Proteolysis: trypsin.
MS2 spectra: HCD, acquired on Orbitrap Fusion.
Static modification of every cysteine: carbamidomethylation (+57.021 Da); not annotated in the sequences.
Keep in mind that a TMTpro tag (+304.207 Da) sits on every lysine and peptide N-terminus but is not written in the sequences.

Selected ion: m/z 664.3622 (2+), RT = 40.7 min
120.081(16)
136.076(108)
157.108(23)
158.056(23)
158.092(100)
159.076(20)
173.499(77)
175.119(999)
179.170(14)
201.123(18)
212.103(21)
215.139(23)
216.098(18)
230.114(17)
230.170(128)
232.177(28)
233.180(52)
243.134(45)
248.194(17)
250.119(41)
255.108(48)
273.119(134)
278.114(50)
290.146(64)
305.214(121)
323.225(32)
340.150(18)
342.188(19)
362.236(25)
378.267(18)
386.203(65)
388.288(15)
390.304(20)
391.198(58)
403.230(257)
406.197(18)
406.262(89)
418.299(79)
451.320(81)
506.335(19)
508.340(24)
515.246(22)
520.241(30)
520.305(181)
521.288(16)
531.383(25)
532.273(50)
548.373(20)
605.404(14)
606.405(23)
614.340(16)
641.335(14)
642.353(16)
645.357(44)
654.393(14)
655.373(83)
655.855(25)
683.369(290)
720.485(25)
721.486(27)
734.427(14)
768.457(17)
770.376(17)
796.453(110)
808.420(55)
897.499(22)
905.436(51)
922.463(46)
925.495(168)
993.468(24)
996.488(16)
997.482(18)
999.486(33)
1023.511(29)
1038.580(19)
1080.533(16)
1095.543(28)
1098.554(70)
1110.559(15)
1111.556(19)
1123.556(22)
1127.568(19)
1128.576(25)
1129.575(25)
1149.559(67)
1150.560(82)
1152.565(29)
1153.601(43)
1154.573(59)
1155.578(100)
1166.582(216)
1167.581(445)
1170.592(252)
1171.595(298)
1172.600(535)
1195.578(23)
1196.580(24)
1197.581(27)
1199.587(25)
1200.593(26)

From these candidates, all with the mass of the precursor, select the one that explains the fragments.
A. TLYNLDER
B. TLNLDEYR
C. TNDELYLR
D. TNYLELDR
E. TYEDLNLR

The answer is TNYLELDR, option D.

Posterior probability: 0.99
Labelled peaks: 136.076 is imm(Y), 157.108 is y1-H2O, 158.092 is y1-NH3, 175.119 is y1, 215.139 is int LE-CO, 243.134 is int LE, 250.119 is int NY-CO, 273.119 is y2-NH3, 278.114 is int NY, 290.146 is y2, 305.214 is cleaved tag, 378.267 is a1, 386.203 is y3-NH3, 391.198 is int NYL, 403.230 is y3, 406.197 is int YLE, 406.262 is b1, 515.246 is y4-NH3, 520.241 is int NYLE, 520.305 is b2, 532.273 is y4, 645.357 is y5, 655.373 is a3, 655.855 is p-NH3²⁺, 683.369 is b3, 768.457 is a4, 796.453 is b4, 808.420 is y6, 897.499 is a5, 905.436 is y7-NH3, 922.463 is y7, 925.495 is b5, 1038.580 is b6, 1153.601 is b7